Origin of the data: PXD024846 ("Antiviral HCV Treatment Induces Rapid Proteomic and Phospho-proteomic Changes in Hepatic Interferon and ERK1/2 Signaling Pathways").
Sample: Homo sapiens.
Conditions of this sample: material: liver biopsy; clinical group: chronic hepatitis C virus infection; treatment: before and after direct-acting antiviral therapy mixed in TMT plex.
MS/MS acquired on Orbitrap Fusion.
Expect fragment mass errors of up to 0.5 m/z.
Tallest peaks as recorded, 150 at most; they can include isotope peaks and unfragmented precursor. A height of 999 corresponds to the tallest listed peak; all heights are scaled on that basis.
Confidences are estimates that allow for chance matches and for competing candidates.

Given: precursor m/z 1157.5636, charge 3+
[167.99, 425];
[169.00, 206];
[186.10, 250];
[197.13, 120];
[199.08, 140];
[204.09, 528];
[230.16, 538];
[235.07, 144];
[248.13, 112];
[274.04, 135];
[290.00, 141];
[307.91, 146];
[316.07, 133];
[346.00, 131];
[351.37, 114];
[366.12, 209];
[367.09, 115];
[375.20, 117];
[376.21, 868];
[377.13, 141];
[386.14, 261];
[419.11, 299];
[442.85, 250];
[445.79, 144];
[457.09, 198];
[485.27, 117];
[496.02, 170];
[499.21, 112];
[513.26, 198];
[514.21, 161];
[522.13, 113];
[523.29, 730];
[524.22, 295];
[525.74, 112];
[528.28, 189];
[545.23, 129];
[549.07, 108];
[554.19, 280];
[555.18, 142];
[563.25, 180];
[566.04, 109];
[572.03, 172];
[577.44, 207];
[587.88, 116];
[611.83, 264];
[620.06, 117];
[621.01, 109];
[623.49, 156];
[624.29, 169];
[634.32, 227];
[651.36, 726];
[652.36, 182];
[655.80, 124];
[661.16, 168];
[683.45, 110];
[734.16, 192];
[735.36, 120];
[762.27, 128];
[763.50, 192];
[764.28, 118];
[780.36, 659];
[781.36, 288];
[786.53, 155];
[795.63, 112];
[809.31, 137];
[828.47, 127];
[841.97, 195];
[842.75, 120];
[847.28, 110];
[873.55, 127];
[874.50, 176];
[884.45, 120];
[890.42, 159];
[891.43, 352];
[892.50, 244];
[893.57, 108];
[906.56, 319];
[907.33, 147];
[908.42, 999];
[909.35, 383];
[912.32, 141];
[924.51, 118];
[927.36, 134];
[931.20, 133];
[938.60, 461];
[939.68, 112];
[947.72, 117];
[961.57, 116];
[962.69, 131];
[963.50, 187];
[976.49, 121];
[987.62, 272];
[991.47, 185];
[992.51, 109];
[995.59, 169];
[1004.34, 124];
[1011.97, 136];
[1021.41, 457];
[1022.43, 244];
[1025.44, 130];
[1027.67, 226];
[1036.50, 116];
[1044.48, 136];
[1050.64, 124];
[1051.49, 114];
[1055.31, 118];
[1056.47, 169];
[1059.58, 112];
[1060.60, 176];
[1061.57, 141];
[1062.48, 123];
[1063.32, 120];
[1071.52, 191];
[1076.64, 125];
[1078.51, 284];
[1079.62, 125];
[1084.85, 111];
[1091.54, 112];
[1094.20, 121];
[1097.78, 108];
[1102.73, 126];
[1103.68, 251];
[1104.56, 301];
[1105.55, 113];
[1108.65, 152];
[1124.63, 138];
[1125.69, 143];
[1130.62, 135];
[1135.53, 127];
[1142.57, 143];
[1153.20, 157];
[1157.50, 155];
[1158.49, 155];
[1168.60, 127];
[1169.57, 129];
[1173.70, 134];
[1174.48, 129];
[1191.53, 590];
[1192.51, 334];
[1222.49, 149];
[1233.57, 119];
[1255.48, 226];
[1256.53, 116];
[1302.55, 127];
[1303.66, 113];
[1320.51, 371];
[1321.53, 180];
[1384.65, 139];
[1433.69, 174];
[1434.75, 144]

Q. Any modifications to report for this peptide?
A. Yes, the following: a TMT 6/10/11-plex tag on the N-terminus, phosphorylation on S3, oxidation on M4, carbamidomethylation on C12, oxidation on M18 and a TMT 6/10/11-plex tag on K24.

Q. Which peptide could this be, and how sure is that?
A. [TMT6plex]-RVS[Phospho]M[Oxidation]ILQSPAFC[Carbamidomethyl]EELESM[Oxidation]IQEQFK[TMT6plex]
Certainty: probable, 95%
Other candidates: [TMT6plex]-RVSM[Oxidation]ILQS[Phospho]PAFC[Carbamidomethyl]EELESM[Oxidation]IQEQFK[TMT6plex] - unlikely, 5%

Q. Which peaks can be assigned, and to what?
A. 908.42 is y5, 376.21 is y1, 523.29 is y2, 651.36 is y3, 780.36 is y4, 938.60 is b14-H3PO4 2+, 1021.41 is y6, 909.35 is y5 13C, 891.43 is y5-NH3, 524.22 is y2 13C, 781.36 is y4 13C, 987.62 is b14 2+, 386.14 is b1, 1022.43 is y6 13C, 892.50 is y5-NH3 13C, 634.32 is y3-NH3 or b3-H2O, 528.28 is b7-H3PO4 2+, 652.36 is y3 13C, 624.29 is a3, 890.42 is y5-H2O, 1108.65 is b16 2+, 1142.57 is b8-H3PO4, 912.32 is b5, 377.13 is y1 13C, 1384.65 is y9, 809.31 is b12-H3PO4 2+, 1025.44 is b6, 1168.60 is y7, 1135.53 is b7-H2O, 655.80 is b10-H3PO4 2+, 485.27 is b2, 1059.58 is b16-H3PO4 2+

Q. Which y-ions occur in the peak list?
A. y1, y2, y3, y4, y5, y6, y7 and y9.